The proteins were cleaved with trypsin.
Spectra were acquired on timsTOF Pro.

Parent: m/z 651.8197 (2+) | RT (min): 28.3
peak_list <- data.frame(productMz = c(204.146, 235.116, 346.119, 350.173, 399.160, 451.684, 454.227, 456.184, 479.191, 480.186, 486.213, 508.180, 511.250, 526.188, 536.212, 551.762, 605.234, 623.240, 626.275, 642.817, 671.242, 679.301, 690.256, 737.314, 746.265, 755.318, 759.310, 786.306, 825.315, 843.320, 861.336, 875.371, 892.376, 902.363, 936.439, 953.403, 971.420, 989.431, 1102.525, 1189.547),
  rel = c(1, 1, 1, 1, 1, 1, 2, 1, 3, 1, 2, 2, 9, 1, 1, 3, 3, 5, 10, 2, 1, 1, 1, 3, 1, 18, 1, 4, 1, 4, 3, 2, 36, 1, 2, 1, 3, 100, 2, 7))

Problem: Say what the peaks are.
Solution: y4 = 454.227, y5 = 511.250, y6 = 626.275, y7 = 755.318, y8 = 892.376, y9 = 989.431, y10 = 1102.525, y10++ = 551.762, y11 = 1189.547, b9 = 936.439, y3-NH3 = 350.173, y7-H2O = 737.314, y9-H2O = 971.420, y9-H2O++ = 486.213, p-H2O++ = 642.817, internal-PHED = 479.191, internal-PHEDG = 536.212, internal-PHEDGS = 623.240

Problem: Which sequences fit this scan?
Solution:
  ISIPHEDGSYGK (prob. 0.99)

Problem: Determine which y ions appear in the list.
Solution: y4, y5, y6, y7, y8, y9, y10 and y11.

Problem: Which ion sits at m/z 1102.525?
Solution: m/z 1102.525 is labelled y10, which refers to the last 10 residues (IPHEDGSYGK), charge 1+.